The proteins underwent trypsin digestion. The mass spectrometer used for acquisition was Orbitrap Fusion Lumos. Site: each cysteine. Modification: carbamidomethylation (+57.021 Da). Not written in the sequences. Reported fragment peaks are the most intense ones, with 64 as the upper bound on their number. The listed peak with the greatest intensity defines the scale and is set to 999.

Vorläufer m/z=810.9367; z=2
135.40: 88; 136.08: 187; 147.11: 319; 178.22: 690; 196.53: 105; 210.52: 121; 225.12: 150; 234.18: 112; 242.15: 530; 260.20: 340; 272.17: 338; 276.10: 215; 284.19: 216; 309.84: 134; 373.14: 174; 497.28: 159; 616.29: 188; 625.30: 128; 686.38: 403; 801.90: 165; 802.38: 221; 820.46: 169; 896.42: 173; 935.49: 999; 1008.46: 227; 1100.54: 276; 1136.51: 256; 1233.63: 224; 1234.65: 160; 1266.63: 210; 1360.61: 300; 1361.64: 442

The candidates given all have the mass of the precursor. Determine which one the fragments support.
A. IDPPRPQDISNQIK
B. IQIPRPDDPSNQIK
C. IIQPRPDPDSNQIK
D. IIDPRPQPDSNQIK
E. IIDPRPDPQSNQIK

B
Matched b and y fragment ions: 3 for A, 8 for B, 5 for C, 4 for D and 3 for E.

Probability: 99%
Peak annotations: [(935.49, "b8"), (242.15, "b2"), (686.38, "y6"), (260.20, "y2"), (147.11, "y1"), (1233.63, "b11"), (1266.63, "y11"), (820.46, "b7"), (225.12, "b2-NH3"), (625.30, "y11-NH3++")]